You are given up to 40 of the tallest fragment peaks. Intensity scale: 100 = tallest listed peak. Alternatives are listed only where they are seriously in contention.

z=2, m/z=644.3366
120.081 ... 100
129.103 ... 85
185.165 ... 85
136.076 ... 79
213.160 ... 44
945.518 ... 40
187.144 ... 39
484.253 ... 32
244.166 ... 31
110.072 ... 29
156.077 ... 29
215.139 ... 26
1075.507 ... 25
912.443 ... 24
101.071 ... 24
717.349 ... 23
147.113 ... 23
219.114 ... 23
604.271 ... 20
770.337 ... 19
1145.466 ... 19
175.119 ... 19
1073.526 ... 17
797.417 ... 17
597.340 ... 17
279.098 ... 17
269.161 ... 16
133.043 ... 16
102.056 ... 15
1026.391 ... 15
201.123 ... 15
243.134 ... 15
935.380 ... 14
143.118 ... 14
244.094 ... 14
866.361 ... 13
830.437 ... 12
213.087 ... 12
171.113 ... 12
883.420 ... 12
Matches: {"TLNELLADDAGR": "90%"}
Modifications: none
Elemental formula: C53H90N16O21
Monoisotopic mass: 1286.6466 Da
Error: +9.3 ppm
Backbone bonds with an ion: 5 of 11
Observed mass: 1286.659 Da
Ion assignments: 102.056 -> Imm-E, 175.119 -> y1, 187.144 -> a2, 215.139 -> b2, 604.271 -> y6, 717.349 -> y7, 830.437 -> y8, 1073.526 -> y10

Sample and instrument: The digestion used trypsin. Mass spectrometer: Q Exactive. Fragmentation method: HCD.